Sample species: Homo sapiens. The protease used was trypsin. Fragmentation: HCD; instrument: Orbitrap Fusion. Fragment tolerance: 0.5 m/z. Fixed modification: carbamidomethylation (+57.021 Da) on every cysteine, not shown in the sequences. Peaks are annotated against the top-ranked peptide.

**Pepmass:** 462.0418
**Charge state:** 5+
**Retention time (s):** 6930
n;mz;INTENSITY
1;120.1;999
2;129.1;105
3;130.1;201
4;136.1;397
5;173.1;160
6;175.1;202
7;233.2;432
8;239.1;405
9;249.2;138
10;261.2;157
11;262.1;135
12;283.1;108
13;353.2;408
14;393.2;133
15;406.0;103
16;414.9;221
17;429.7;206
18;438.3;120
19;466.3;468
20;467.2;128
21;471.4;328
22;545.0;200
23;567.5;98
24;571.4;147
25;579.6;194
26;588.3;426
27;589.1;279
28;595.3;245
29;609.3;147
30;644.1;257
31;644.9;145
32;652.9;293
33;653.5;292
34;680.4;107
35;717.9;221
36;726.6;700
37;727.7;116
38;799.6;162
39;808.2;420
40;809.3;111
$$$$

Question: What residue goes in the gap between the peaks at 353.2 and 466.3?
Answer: The gap comes to 113.1. The residue that fits is leucine or isoleucine (L/I), residue mass 113.1.

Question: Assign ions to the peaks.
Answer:
  175.1 y1 +R
  414.9 y6++
  471.4 y7++ +I
  545.0 y8++ +F
  588.3 y9++ +S
  652.9 y10++ +E
  726.6 y11++ +F
  808.2 y12++ +Y
  571.4 y13+++ +P
  239.1 b2 +TH
  353.2 b3 +N
  466.3 b4 +L
  595.3 b5 +E
  120.1 imm. F
  136.1 imm. Y
  467.2 b4 iso1

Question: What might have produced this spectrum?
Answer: THNLEPYFESFINNLRRR (0.99)